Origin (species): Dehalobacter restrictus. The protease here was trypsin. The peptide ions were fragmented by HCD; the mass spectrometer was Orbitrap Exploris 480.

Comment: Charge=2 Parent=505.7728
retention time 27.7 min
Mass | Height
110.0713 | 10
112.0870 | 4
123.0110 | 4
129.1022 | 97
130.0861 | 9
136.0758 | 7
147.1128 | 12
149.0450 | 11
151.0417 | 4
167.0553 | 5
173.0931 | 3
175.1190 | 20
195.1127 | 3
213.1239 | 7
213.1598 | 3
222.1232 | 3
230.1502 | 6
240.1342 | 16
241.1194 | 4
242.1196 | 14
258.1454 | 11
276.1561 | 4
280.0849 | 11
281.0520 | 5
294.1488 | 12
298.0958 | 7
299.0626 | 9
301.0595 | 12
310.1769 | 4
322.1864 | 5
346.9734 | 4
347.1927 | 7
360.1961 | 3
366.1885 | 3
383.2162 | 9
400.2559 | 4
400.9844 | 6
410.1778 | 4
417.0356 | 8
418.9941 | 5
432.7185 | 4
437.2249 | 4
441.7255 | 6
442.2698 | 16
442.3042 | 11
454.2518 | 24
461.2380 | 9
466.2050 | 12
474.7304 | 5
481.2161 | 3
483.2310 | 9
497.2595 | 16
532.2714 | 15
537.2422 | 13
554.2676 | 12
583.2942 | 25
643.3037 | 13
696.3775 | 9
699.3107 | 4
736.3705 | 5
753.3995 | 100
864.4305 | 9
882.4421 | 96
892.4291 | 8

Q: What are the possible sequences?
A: {"KEGLEAHAR": "secure"}

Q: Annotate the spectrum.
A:
ion	m/z
H immonium	110.0713
R-NH3 immonium	112.0870
y1	175.1190
a2	230.1502
b2-H2O	240.1342
b2-NH3	241.1194
b2	258.1454
y3-NH3	366.1885
y3	383.2162
y8-H2O^2+	432.7185
y4-NH3	437.2249
y8^2+	441.7255
y4	454.2518
prec-NH3^2+	497.2595
y5	583.2942
y6	696.3775
y7-NH3	736.3705
y7	753.3995
y8-H2O	864.4305
y8	882.4421

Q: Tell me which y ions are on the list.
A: y1, y3, y4, y5, y6, y7 and y8.

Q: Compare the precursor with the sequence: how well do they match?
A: The error is +0.5 ppm, given a calculated m/z of 505.7725.